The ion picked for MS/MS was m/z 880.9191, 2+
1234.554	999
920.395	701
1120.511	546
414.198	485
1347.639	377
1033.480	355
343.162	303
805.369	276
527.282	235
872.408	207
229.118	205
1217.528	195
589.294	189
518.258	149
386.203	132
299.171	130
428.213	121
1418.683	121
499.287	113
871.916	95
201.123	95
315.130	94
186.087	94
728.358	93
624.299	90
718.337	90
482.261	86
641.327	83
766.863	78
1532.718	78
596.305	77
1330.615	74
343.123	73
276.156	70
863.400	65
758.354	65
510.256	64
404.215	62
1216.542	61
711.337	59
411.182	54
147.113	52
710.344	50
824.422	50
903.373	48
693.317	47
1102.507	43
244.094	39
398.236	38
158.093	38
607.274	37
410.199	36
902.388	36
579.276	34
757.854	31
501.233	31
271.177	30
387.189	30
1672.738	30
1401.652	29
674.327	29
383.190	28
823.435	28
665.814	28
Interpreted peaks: y11 at 1234.554; y8 at 920.395; y10 at 1120.511; b4 at 414.198; y12 at 1347.639; y9 at 1033.480; b3 at 343.162; y7 at 805.369; b5 at 527.282; precursor-NH3 2+ at 872.408; b2 at 229.118; y11-NH3 at 1217.528; y5 at 589.294; y4 at 518.258; y3-H2O at 386.203; int. NAL at 299.171; int. ENAL at 428.213; y13 at 1418.683; a5 at 499.287; precursor-H2O 2+ at 871.916; a2 at 201.123; int. ENA at 315.130; int. NA at 186.087; b7 at 728.358; b6-NH3 at 624.299; y6 at 718.337; b6 at 641.327; y14 2+ at 766.863; y14 at 1532.718; y12-NH3 at 1330.615; y2 at 276.156; y14-NH3 2+ at 758.354; b5-NH3 at 510.256; y3 at 404.215; y11-H2O at 1216.542; b7-NH3 at 711.337; y1 at 147.113; b7-H2O at 710.344; b8-NH3 at 824.422; y8-NH3 at 903.373; y10-H2O at 1102.507; int. EN at 244.094; int. NA-CO at 158.093; y8-H2O at 902.388; y14-H2O 2+ at 757.854; y4-NH3 at 501.233; y3-NH3 at 387.189; y13-NH3 at 1401.652; y12 2+ at 674.327; b8-H2O at 823.435; y12-NH3 2+ at 665.814
Matches:
1. VENALNSIDSEANQEK (confidence 99%)
Modified residues: none | Molecular formula: C71H117N21O31 | Theoretical neutral mass: 1759.8224 Da | Intensity explained: 92% | Bonds covered: 14 of 15 | Precursor neutral mass: 1759.824 Da

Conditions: Experimental condition: run type: standard. Spectra were acquired by HCD fragmentation. Sample: chemically synthesised peptides.